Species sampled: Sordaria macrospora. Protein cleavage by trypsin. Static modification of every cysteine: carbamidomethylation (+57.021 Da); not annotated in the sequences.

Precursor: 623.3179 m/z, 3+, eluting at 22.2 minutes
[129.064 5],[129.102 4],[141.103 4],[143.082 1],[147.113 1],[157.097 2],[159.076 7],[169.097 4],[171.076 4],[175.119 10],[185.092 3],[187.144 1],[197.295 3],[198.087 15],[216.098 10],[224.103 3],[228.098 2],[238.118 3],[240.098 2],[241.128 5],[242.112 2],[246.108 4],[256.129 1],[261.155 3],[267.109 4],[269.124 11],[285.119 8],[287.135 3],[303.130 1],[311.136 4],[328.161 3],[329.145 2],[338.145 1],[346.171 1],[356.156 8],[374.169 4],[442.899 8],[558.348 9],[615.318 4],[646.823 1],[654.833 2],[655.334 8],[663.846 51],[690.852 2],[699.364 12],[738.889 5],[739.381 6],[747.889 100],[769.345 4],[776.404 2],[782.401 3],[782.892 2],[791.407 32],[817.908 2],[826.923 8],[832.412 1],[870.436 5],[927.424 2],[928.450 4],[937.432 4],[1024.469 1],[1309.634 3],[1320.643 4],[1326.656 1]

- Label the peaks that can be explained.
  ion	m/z
b2	129.064
internal PA-CO	141.103
internal SP-CO	157.097
internal AS	159.076
internal PA	169.097
y1	175.119
internal SP	185.092
b3-H2O	198.087
b3	216.098
internal SAS-H2O	228.098
internal ASP-H2O	238.118
internal SAS	246.108
internal ASP	256.129
b4-H2O	269.124
b4	287.135
a5	346.171
b5-H2O	356.156
b5	374.169
y4	558.348
y11^2+	615.318
y12-H2O^2+	654.833
y12-NH3^2+	655.334
y12^2+	663.846
y13-NH3^2+	690.852
y13^2+	699.364
y14-H2O^2+	738.889
y14-NH3^2+	739.381
y14^2+	747.889
y15-H2O^2+	782.401
y15-NH3^2+	782.892
y15^2+	791.407
y16-H2O^2+	817.908
y16^2+	826.923
y17^2+	870.436
y8-NH3	928.450

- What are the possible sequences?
  GASASPAPGNLSANDNIRR
Confidence: near certain

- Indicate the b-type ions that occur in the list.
  b2, b3, b4 and b5.